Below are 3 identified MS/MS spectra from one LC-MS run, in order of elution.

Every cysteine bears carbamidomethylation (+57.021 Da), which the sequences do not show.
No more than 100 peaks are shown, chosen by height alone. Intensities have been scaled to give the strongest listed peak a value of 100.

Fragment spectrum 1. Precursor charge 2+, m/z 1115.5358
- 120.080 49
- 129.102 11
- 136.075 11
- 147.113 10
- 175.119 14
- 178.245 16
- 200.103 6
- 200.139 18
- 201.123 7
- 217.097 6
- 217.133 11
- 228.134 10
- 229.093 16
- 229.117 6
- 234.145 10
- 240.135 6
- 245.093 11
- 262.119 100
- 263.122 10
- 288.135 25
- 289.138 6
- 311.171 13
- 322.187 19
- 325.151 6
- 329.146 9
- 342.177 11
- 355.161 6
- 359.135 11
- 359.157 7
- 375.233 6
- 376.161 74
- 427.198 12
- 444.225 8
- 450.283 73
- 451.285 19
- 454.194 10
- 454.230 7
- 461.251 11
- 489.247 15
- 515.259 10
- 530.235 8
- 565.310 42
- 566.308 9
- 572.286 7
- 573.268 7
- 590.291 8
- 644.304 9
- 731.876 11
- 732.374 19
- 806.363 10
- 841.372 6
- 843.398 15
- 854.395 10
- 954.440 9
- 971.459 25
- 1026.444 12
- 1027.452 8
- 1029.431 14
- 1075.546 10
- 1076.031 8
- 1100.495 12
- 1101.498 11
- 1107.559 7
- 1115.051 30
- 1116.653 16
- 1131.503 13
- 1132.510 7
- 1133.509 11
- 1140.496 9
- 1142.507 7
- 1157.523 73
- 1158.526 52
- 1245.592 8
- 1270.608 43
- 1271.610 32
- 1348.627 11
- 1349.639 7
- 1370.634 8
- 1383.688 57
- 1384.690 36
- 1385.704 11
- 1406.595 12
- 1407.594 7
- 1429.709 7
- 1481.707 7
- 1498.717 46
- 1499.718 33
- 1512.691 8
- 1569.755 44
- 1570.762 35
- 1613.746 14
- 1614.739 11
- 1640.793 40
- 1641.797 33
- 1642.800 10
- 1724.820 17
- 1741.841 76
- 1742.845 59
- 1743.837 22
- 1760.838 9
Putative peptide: FNNITAADLLGEQYDDFRK (90%)
Precursor error: -5.9 ppm
Order taken from the database: F1-N2, Y14-D15, F17-R18
Explained peaks:
  147.113 y1
  450.283 y3
  565.310 y4
  843.398 y6
  971.459 y7
  1100.495 y8
  1157.523 y9
  1270.608 y10
  1383.688 y11
  1498.717 y12
  1569.755 y13
  1640.793 y14
  1741.841 y15
  262.119 b2
  376.161 b3
  489.247 b4
  590.291 b5
  732.374 b7
  129.102 y1-H2O
  954.440 y7-NH3
  1140.496 y9-NH3
  1724.820 y15-NH3
  245.093 b2-NH3
  359.135 b3-NH3
  572.286 b5-H2O
  573.268 b5-NH3
  644.304 b6-NH3
  461.251 a4
  200.139 int. NI-CO
  201.123 int. DL-CO
  228.134 int. NI
  229.093 int. NN
  229.117 int. DL
  342.177 int. NNI
  359.157 int. TAAD
  120.080 F immonium
  136.075 Y immonium
  263.122 b2 isotope
  451.285 y3 isotope
  566.308 y4 isotope
  1101.498 y8 isotope
  1158.526 y9 isotope
  1271.610 y10 isotope
  1384.690 y11 isotope
  1385.704 y11 2nd isotope
  1499.718 y12 isotope
  1570.762 y13 isotope
  1641.797 y14 isotope
  1642.800 y14 2nd isotope
  1742.845 y15 isotope
  1743.837 y15 2nd isotope

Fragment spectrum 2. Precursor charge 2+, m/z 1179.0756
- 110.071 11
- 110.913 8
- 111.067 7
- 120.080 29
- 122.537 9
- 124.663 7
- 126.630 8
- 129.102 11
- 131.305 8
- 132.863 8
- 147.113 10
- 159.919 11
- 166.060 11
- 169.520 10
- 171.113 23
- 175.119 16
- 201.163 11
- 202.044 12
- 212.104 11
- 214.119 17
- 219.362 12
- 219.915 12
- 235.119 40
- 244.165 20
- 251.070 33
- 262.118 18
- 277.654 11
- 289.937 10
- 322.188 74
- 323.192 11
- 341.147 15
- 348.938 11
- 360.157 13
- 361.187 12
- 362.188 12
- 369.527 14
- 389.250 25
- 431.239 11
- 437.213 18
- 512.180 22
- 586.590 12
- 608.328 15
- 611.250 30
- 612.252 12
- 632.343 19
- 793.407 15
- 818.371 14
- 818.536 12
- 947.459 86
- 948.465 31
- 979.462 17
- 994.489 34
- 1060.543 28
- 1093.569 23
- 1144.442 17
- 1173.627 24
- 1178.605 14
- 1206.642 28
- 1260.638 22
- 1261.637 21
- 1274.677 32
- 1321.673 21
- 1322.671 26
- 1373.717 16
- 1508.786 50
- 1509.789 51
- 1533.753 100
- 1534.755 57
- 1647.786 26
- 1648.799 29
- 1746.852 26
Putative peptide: GLEFTDADPHTLLPNALDDFR (90%)
Precursor error: +1.3 ppm
Order taken from the database: G1-L2, E3-D8, P9-H10, P14-D18
Explained peaks:
  175.119 y1
  322.188 y2
  437.213 y3
  947.459 y8
  1060.543 y9
  1173.627 y10
  1274.677 y11
  1508.786 y13
  171.113 b2
  110.071 H immonium
  120.080 F immonium
  323.192 y2 isotope
  948.465 y8 isotope
  1509.789 y13 isotope

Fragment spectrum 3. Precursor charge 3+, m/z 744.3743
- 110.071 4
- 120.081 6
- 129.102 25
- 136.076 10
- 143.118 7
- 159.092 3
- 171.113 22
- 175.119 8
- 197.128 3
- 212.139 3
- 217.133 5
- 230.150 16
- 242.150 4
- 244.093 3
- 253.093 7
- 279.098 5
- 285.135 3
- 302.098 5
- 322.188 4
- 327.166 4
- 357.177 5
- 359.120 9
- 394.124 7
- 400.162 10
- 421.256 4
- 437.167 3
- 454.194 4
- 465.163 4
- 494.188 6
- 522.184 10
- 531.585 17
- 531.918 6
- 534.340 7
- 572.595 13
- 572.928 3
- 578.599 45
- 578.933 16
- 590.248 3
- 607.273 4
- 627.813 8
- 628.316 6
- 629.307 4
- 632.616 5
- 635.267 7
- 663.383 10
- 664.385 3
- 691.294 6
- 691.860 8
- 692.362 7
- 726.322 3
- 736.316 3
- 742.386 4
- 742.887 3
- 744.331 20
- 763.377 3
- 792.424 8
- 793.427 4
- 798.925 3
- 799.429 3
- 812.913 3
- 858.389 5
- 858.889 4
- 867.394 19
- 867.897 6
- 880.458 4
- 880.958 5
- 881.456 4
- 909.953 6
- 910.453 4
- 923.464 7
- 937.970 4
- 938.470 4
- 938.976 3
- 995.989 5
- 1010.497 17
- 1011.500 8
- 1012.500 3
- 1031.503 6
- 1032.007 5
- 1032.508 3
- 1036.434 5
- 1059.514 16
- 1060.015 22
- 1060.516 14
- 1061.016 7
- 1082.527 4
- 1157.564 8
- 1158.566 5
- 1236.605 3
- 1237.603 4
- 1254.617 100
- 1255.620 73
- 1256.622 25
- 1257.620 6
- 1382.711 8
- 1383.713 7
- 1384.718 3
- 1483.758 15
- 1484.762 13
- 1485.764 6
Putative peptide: IGADDYITKPFSMEELVFR (99%)
Precursor error: +1.4 ppm
Order taken from the database: none
Explained peaks:
  175.119 y1
  322.188 y2
  421.256 y3
  534.340 y4
  663.383 y5
  792.424 y6
  923.464 y7
  1010.497 y8
  1157.564 y9
  1254.617 y10
  627.813 y10^2+
  1382.711 y11
  691.860 y11^2+
  1483.758 y12
  742.386 y12^2+
  798.925 y13^2+
  880.458 y14^2+
  937.970 y15^2+
  1059.514 y18^2+
  171.113 b2
  242.150 b3
  357.177 b4
  635.267 b6
  1236.605 y10-H2O
  1237.603 y10-NH3
  454.194 b5-H2O
  143.118 a2
  607.273 a6
  212.139 int. TK-H2O
  230.150 int. TK
  244.093 int. GAD
  279.098 int. DY
  302.098 int. ADD
  359.120 int. GADD
  394.124 int. DDY
  465.163 int. ADDY
  120.081 F immonium
  136.076 Y immonium
  628.316 y10^2+ isotope
  664.385 y5 isotope
  692.362 y11^2+ isotope
  742.887 y12^2+ isotope
  793.427 y6 isotope
  799.429 y13^2+ isotope
  880.958 y14^2+ isotope
  881.456 y14^2+ 2nd isotope
  938.470 y15^2+ isotope
  938.976 y15^2+ 2nd isotope
  1011.500 y8 isotope
  1012.500 y8 2nd isotope
  1060.015 y18^2+ isotope
  1060.516 y18^2+ 2nd isotope
  1061.016 y18^2+ 3rd isotope
  1158.566 y9 isotope
  1255.620 y10 isotope
  1256.622 y10 2nd isotope
  1257.620 y10 3rd isotope
  1383.713 y11 isotope
  1384.718 y11 2nd isotope
  1484.762 y12 isotope
  1485.764 y12 2nd isotope

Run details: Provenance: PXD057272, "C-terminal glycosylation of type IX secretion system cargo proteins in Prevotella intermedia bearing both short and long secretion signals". Origin (species): Prevotella intermedia ATCC 25611 = DSM 20706. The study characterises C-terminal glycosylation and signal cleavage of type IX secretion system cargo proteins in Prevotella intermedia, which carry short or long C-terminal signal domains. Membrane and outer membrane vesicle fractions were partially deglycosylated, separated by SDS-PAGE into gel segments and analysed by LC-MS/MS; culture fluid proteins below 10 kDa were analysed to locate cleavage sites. Conditions of this sample: strain: ATCC 25611; medium: brain-heart infusion and tryptic soy broth with hemin, vitamin K and cysteine; time: 24 h growth. Proteolytic enzyme: trypsin. Data were collected on Orbitrap Fusion Lumos.